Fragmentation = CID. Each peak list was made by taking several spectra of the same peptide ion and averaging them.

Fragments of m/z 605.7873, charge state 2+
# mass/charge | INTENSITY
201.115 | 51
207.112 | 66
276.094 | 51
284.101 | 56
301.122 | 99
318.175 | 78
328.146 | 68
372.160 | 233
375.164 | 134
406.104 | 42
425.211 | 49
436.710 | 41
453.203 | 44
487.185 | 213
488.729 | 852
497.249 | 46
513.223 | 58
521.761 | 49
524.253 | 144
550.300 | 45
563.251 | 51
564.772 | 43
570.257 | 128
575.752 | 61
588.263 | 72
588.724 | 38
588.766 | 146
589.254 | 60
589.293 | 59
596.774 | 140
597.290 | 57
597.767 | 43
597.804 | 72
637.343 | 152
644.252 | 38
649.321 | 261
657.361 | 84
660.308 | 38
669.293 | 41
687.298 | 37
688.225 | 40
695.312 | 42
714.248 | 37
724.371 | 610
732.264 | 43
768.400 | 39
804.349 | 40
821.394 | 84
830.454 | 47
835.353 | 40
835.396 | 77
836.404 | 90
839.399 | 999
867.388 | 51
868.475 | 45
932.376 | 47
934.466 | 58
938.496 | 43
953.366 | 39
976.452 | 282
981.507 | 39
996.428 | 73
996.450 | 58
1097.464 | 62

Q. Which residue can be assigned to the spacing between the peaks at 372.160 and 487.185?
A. The residue mass of aspartate (D) is 115.027, which matches the gap of 115.025.

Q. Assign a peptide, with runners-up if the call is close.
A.
* AYHDSLFMAR	99%

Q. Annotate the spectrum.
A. 207.112 (a2); 301.122 (internal-YH); 372.160 (b3); 453.203 (internal-HDSL); 487.185 (b4); 488.729 (y8^2+); 524.253 (y4); 570.257 (y9^2+); 596.774 (precursor-18^2+); 637.343 (y5); 669.293 (b6-18); 687.298 (b6); 724.371 (y6); 839.399 (y7); 976.452 (y8)

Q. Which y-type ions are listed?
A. y4, y5, y6, y7, y8 and y9.

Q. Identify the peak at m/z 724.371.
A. The signal at m/z 724.371 is annotated y6: the last 6 residues (SLFMAR), charge 1+.